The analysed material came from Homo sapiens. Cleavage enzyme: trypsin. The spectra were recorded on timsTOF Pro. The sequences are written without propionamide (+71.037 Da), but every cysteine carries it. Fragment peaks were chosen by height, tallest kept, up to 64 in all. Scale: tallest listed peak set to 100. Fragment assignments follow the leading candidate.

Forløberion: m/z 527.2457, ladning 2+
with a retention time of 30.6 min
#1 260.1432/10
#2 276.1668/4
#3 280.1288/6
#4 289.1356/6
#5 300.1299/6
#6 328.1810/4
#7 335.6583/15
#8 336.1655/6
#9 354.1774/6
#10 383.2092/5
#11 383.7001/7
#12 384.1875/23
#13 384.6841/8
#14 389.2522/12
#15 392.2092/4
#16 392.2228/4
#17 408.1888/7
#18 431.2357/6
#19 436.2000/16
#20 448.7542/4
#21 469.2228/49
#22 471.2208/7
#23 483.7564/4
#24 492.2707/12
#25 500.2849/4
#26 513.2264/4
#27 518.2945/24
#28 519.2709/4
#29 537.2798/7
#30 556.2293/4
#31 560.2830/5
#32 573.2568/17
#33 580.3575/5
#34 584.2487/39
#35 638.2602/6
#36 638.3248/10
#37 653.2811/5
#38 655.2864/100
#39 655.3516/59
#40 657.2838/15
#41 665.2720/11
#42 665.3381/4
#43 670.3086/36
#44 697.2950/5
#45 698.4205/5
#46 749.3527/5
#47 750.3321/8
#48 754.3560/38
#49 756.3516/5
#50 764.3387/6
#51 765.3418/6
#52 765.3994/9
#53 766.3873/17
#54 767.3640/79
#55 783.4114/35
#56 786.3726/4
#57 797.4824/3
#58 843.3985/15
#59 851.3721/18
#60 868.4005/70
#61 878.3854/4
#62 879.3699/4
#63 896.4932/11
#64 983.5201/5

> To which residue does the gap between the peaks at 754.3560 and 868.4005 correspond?
Gap of 114.0445 observed, consistent with residue mass 114.0429 for asparagine (N).

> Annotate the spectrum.
469.2228 [y3 +YMR]; 584.2487 [y4 +D]; 655.2864 [y5 +A]; 754.3560 [y6 +V]; 868.4005 [y7 +N]; 300.1299 [b3 +GQN]; 879.3699 [b8]; 289.1356 [y2-NH3]; 638.2602 [y5-NH3]; 851.3721 [y7-NH3]

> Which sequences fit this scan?
GQNVADYMR - very strong

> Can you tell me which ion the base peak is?
The peak at m/z 655.2864 is y5: the last 5 residues (ADYMR), charge 1+.

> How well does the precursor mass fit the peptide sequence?
That is an error of +5.6 ppm, since the calculated m/z is 527.2427.

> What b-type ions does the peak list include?
b3 and b8.